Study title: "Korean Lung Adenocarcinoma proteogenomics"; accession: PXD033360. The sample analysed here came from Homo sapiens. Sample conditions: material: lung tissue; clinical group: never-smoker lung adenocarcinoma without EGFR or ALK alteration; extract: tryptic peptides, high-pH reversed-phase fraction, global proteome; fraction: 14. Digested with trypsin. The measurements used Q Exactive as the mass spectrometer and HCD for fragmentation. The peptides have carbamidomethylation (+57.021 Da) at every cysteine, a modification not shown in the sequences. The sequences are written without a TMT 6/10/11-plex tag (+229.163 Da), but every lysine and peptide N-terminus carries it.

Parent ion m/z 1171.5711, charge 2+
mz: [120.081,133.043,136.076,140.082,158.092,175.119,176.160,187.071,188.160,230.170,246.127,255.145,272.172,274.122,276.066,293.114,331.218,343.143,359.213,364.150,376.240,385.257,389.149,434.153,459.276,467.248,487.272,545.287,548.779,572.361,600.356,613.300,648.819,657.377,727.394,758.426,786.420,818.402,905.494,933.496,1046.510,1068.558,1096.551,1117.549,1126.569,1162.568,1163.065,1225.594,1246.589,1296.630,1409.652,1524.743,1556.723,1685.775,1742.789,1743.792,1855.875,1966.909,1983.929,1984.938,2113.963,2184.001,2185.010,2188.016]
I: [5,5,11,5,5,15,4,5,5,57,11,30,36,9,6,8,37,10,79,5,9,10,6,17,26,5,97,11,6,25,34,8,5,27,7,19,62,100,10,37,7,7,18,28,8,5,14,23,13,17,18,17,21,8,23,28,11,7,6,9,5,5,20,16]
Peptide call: EQLGEFYEALDCLCIPR
Posterior probability: 99%
Not ruled out: n/a
Modified residues: only the fixed ones; Species: Homo sapiens; Neutral mass: 2341.128 Da
Explained peaks: immonium F = 120.081, immonium C(cam) = 133.043, immonium Y = 136.076, y1-17 = 158.092, y1 = 175.119, int GE = 187.071, intact tag = 230.170, int CL-28 = 246.127, y2-17 = 255.145, y2 = 272.172, int CL = 274.122, int DC = 276.066, int YE = 293.114, a1 = 331.218, b1 = 359.213, int YEA = 364.150, y3 = 385.257, int LDC = 389.149, int CLC = 434.153, a2 = 459.276, b2 = 487.272, y4 = 545.287, a3 = 572.361, b3 = 600.356, b4 = 657.377, a5 = 758.426, b5 = 786.420, y6 = 818.402, a6 = 905.494, b6 = 933.496, y8 = 1046.510, a7 = 1068.558, b7 = 1096.551, y9 = 1117.549, prec-18^2+ = 1162.568, prec-17^2+ = 1163.065, b8 = 1225.594, y10 = 1246.589, b9 = 1296.630, y11 = 1409.652, b11 = 1524.743, y12 = 1556.723, y13 = 1685.775, y14 = 1742.789, y14 isotope = 1743.792, y15 = 1855.875, y16-17 = 1966.909, y16 = 1983.929, y16 isotope = 1984.938